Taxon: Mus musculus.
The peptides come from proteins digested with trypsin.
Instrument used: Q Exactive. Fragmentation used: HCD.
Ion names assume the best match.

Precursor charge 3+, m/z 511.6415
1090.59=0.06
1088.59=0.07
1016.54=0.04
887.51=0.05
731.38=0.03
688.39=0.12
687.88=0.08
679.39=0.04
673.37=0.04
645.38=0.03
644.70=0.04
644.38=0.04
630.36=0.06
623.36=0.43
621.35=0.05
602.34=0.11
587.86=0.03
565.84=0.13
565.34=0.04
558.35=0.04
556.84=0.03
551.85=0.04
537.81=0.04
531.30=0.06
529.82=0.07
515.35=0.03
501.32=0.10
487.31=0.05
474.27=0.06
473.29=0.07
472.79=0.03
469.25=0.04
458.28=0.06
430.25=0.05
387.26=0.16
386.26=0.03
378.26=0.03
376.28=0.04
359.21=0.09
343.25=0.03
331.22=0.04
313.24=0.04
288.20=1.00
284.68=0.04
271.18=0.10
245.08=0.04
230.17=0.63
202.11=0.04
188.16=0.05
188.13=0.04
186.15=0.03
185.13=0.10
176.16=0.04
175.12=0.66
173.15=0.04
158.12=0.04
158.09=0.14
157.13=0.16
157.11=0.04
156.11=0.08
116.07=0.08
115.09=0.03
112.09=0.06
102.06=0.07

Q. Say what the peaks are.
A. y1 +R at 175.12; y2 +L at 288.20; b1 +[TMT6plex]-E at 359.21; b2 +A at 430.25; b3 +T at 531.30; b4 +L at 644.38; b5 2+ +K[TMT6plex] at 501.32; b6 2+ +E at 565.84; b7 2+ +D at 623.36; y1-H2O at 157.11; y1-NH3 at 158.09; y2-NH3 at 271.18; b6-H2O 2+ at 556.84; a1 at 331.22; int. ED at 245.08; int. K[TMT6plex]E at 487.31; int. K[TMT6plex]ED at 602.34; Imm-E at 102.06; Imm-R-NH3 at 112.09; whole tag at 230.17

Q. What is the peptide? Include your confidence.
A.
1) [TMT6plex]-EATLK[TMT6plex]EDLR: 99%